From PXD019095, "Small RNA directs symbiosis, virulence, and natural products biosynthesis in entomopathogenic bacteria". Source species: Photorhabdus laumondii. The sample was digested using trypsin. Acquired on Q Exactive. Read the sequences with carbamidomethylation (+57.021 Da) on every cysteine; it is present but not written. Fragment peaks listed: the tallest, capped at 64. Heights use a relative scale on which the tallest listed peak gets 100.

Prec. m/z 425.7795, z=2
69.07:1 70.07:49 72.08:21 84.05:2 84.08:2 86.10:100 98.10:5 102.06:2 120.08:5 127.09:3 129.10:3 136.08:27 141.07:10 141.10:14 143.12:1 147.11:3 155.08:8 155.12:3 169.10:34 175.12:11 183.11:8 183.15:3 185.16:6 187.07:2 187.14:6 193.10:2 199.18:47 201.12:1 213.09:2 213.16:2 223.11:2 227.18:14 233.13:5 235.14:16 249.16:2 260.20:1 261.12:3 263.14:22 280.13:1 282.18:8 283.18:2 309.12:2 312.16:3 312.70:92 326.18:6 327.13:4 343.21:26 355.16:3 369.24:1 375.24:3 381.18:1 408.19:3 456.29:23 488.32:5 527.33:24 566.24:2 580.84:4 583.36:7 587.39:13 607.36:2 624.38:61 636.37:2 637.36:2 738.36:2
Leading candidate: ILPALPAR, probability 0.99
Modifications: none
Theoretical neutral mass: 849.5436 Da
Mass error: +1.0 ppm
Matched intensity: 70%
Source protein: FAD-dependent oxidoreductase (GPY51_01475, A0A6L9JLI3)
Residues: 220-227
Taxon: Photorhabdus laumondii
Peak assignments:
86.10 imm. L/I
312.70 y6^2
624.38 y6
70.07 imm. P
199.18 a2
169.10 int PA
343.21 y3
527.33 y5
456.29 y4
141.10 int PA-CO
227.18 b2
587.39 b6-H2O
175.12 y1
282.18 int LPA
326.18 y3-NH3
607.36 y6-NH3
283.18 int LPA 13C
369.24 y7^2